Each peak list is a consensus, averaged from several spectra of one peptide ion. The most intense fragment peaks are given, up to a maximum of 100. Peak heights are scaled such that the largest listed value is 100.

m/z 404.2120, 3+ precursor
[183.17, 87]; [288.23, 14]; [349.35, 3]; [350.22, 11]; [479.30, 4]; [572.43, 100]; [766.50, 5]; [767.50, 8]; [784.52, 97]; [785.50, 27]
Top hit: TDPLPDHFIR
Confidence: 0.90
Modified residues: none
Molecular formula: C55H83N15O16
Theoretical neutral mass: 1209.6142 Da
Share of listed intensity explained: 70%
Backbone bonds with an ion: 3 of 9
Residues whose order the peaks leave open: T1-L4, P5-D6, H7-F8, I9-R10
Annotated peaks:
* 288.23 = y2
* 572.43 = y4
* 766.50 = y6-H2O
* 767.50 = y6-NH3
* 784.52 = y6
* 785.50 = y6 M+1

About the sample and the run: Derived from Zea mays. Fragment ions were generated by HCD. The fragment scans are low resolution (about ±0.5 m/z).